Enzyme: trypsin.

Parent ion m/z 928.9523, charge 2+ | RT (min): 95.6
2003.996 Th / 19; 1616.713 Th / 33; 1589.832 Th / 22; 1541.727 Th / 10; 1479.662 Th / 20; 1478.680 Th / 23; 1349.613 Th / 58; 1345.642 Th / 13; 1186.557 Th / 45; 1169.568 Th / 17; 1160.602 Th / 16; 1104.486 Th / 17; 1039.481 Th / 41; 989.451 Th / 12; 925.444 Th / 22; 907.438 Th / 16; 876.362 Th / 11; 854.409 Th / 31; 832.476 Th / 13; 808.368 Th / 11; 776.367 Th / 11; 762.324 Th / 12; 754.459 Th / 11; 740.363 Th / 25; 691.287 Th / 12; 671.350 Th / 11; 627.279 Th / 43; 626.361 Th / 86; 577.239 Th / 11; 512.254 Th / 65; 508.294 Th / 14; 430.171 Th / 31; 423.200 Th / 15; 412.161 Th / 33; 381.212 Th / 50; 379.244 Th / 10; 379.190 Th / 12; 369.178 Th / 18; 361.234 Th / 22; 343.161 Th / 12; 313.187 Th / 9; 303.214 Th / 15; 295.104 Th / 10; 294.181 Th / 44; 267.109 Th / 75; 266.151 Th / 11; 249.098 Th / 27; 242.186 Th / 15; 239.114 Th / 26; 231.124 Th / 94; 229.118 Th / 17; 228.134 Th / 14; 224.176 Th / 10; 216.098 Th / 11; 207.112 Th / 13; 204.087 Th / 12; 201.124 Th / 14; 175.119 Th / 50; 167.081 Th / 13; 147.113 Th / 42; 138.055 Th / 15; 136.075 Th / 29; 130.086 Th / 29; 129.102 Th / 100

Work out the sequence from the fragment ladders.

Precursor m/z 928.9523 at 2+ works out to 1855.890 Da neutral mass.

The y series goes from the C-terminus, and its starting value is water plus a proton (19.018):
y1 147.113: +128.095 = K
y2 294.181: +147.068 = F
y3 381.212: +87.031 = S
y4 512.254: +131.042 = M
y5 627.279: +115.025 = D
y6 740.363: +113.084 = L/I
y7 854.409: +114.046 = N
y8 925.444: +71.035 = A
y9 1039.481: +114.037 = N
y10 1186.557: +147.076 = F
y11 1349.613: +163.056 = Y
Final y -> MH+: 507.28 = a gap that this step does not resolve

b series from the N-terminal end, starting value H+ (1.007):
b2 242.186: +241.179 = a gap that may be K + L/I (this step gives no order)
b3 379.244: +137.058 = H
b4 508.294: +129.050 = E
b5 671.350: +163.056 = Y
b? 1345.642: +674.292 = a gap that this step does not resolve

Reading, N- to C-terminus: {241.179}HEYFNANLDMSFK (unresolved stretches are given as masses). Read L as L or I.

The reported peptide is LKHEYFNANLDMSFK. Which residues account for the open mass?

241.179 Da is LK, whose residues add up to 241.179.
Peptide mass: 1855.893 Da (calculated).

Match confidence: confident
What each peak is: 129.102 y1-H2O | 130.086 y1-NH3 | 136.075 Imm-Y | 147.113 y1 | 201.124 int. LD-CO | 224.176 b2-H2O | 228.134 int. NL | 229.118 int. LD | 239.114 int. HE-CO | 242.186 b2 | 249.098 int. HE-H2O | 267.109 int. HE | 294.181 y2 | 343.161 int. NLD | 361.234 b3-H2O | 379.244 b3 | 381.212 y3 | 412.161 int. HEY-H2O | 430.171 int. HEY | 508.294 b4 | 512.254 y4 | 577.239 int. HEYF | 627.279 y5 | 671.350 b5 | 740.363 y6 | 808.368 y13^2+ | 854.409 y7 | 907.438 y8-H2O | 925.444 y8 | 1039.481 y9 | 1186.557 y10 | 1345.642 b11 | 1349.613 y11